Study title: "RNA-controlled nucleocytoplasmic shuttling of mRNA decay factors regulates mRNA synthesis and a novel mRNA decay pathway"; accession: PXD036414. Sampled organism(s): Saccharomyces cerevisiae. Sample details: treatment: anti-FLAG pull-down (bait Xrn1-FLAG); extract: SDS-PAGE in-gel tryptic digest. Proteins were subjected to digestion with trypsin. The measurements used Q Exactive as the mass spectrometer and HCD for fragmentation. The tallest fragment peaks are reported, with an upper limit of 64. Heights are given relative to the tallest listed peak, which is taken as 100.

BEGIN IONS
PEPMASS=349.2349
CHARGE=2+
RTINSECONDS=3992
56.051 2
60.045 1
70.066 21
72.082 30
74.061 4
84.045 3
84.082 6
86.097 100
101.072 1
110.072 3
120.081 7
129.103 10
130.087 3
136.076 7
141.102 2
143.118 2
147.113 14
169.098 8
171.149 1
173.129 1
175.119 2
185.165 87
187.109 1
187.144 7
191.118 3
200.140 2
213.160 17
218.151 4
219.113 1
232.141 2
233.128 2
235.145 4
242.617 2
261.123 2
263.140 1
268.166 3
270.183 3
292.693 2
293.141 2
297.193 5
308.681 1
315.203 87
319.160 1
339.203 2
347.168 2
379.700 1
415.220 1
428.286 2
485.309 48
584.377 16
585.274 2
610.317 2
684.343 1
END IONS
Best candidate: LVGIPAK
P(correct): 0.99
Modifications: none; Error: +2.6 ppm; Intensity explained: 87%; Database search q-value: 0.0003; From protein: Import motor subunit, mitochondrial (SSC1, P0CS90); Position in protein: 77-83; Taxon: Saccharomyces cerevisiae; Order not fixed by the main ion series: none
Peaks accounted for: L/I immonium 86.097, y3 315.203, a2 185.165, y5 485.309, V immonium 72.082, P immonium 70.066, b2 213.160, y6 584.377, y1 147.113, y1-18 129.103, internal PA 169.098, K-17 immonium 84.082, y3-18 297.193, y2 218.151, y1-17 130.087, b3 270.183, internal GIP 268.166, internal PA-28 141.102, y6^2+ 292.693, internal GIPA 339.203, y4 428.286, y2-18 200.140